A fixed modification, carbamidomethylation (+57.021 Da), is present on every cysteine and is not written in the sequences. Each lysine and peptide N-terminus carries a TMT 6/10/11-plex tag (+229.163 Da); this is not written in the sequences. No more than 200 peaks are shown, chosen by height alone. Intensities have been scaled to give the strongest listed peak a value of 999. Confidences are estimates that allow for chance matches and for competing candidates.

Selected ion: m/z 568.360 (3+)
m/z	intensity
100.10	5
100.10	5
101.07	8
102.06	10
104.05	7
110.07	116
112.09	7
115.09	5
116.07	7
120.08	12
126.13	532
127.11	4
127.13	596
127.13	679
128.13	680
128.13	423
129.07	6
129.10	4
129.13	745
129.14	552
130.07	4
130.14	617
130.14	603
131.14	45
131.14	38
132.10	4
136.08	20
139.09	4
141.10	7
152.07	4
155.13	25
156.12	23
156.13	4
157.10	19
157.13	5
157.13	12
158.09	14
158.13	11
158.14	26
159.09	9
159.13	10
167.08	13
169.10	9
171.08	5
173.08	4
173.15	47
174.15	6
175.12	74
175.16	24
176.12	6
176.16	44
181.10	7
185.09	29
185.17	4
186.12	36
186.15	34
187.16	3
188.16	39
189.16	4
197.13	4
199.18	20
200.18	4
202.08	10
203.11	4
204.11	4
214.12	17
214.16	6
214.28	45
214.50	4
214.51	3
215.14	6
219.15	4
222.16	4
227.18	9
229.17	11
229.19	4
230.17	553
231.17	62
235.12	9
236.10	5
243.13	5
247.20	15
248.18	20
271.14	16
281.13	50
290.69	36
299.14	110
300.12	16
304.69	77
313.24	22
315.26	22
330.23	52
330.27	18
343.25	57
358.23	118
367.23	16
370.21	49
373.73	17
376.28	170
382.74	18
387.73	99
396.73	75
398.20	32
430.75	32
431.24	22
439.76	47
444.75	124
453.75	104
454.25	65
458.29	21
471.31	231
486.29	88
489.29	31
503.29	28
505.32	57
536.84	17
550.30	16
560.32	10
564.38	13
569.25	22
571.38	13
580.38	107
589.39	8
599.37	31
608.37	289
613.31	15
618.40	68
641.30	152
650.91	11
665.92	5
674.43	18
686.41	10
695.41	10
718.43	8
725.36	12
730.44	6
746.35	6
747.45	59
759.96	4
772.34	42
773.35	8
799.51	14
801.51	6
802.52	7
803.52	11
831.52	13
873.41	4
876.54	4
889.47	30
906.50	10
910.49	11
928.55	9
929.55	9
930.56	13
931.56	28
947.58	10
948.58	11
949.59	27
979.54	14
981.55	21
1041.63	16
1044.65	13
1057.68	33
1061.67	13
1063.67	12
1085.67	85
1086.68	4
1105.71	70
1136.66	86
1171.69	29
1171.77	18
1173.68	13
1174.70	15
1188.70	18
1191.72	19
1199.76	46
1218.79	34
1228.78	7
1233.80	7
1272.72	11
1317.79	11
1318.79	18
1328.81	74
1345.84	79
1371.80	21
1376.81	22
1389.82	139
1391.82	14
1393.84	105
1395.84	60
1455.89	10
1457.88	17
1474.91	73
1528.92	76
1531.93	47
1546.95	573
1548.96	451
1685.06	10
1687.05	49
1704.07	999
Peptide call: QQIKELEK (fairly confident)
PTMs: only the fixed ones | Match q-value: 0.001 | Protein match: WW domain-containing adapter protein with coiled-coil (WAC, Q9BTA9) | Residues: 631-638 | Species: Homo sapiens | Residues whose order the peaks leave open: none
Peak assignments: y(1) at 376.28 | y(2) at 505.32 | y(3) at 618.40 | y(4) at 747.45 | y(7) at 1345.84 | b(1) at 358.23 | b(2) at 486.29 | b(3) at 599.37 | b(5) at 1085.67 | a(1) at 330.23 | a(2) at 458.29 | a(3) at 571.38 | a(5) at 1057.68 | Imm-Q at 101.07 | Imm-E at 102.06 | intact tag at 230.17 | reporter at 126.13 | reporter at 127.13 | reporter at 127.13 | reporter at 128.13 | reporter at 128.13 | reporter at 129.13 | reporter at 129.14 | reporter at 130.14 | reporter at 130.14 | reporter at 131.14 | reporter at 131.14 | intact tag iso1 at 231.17 | b(5) iso1 at 1086.68

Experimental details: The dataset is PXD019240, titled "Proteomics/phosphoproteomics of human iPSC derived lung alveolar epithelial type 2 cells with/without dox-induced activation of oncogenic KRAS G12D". Taxon: Homo sapiens. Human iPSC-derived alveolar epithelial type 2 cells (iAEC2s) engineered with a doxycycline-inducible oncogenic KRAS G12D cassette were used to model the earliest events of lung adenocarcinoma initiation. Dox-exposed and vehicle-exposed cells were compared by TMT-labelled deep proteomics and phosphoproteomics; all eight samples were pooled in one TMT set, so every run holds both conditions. Experimental condition: strain: iPSC line with NKX2-1 GFP and SFTPC tdTomato reporters; material: iPSC-derived alveolar epithelial type 2 cells; genotype: doxycycline-inducible KRAS G12D in AAVS1; extract: whole proteome; tmt mix: doxycycline vs vehicle. The protein sample was treated with trypsin for digestion. The experiment used Q Exactive HF-X as its mass spectrometer. Multiply charged fragments may be listed at their singly charged m/z, since the data were charge-deconvoluted.